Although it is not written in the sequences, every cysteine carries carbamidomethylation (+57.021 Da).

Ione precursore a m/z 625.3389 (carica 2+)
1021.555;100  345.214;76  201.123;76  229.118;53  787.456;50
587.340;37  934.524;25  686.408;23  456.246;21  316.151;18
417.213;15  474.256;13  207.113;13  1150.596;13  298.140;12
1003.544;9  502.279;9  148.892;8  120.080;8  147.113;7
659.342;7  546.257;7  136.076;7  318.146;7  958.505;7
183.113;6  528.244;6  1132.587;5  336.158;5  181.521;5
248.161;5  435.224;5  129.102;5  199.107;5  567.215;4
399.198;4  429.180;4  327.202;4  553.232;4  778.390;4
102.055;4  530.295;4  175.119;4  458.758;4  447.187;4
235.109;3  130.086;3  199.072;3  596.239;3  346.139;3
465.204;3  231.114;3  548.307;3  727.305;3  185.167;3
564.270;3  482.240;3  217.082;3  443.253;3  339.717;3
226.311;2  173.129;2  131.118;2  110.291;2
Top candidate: VESFTVLEPTK (high)
Modifications: none | Chemical formula: C57H92N12O19 | Calculated mass: 1248.6602 Da | Error: +2.5 ppm | Share of listed intensity explained: 83% | Source protein: Dolichyl-diphosphooligosaccharide--protein glycosyltransferase subunit 1 (KIW84_064948, A0A9D4WD63) | Species: Pisum sativum | Neutral mass: 1248.663 Da | Residues whose order the peaks leave open: none
Ions assigned:
1021.555;100 [y9]  345.214;76 [y3]  201.123;76 [a2]  229.118;53 [b2]  787.456;50 [y7]
587.340;37 [y5]  934.524;25 [y8]  686.408;23 [y6]  456.246;21 [y4-H2O]  316.151;18 [b3]
417.213;15 [?]  474.256;13 [y4]  207.113;13 [internal-SF-CO]  1150.596;13 [y10]  298.140;12 [b3-H2O]
1003.544;9 [y9-H2O]  502.279;9 [y9-H2O^2+]  148.892;8 [?]  120.080;8 [F immonium]  147.113;7 [y1]
659.342;7 [?]  546.257;7 [b5-H2O]  136.076;7 [?]  318.146;7 [internal-SFT-H2O]  958.505;7 [?]
183.113;6 [?]  528.244;6 [?]  1132.587;5 [y10-H2O]  336.158;5 [internal-SFT]  181.521;5 [?]
248.161;5 [y2]  435.224;5 [internal-SFTV]  129.102;5 [y1-H2O]  199.107;5 [internal-PT]  567.215;4 [?]
399.198;4 [?]  429.180;4 [?]  327.202;4 [y3-H2O]  553.232;4 [?]  778.390;4 [?]
102.055;4 [E immonium]  530.295;4 [?]  175.119;4 [?]  458.758;4 [y8-H2O^2+]  447.187;4 [?]
235.109;3 [internal-SF]  130.086;3 [y1-NH3]  199.072;3 [internal-ES-H2O]  596.239;3 [?]  346.139;3 [?]
465.204;3 [?]  231.114;3 [?]  548.307;3 [?]  727.305;3 [?]  185.167;3 [?]
564.270;3 [b5]  482.240;3 [?]  217.082;3 [internal-ES]  443.253;3 [internal-TVLE]  339.717;3 [?]
226.311;2 [?]  173.129;2 [?]  131.118;2 [?]  110.291;2 [?]

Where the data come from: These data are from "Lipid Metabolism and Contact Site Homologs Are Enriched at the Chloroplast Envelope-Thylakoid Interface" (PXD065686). Taxon: Lathyrus oleraceus. Conditions of this sample: material: chloroplast membrane fraction; extract: sucrose gradient membrane fraction, in-gel tryptic digest. Digestion enzyme: trypsin. The instrument in this experiment was Orbitrap Eclipse.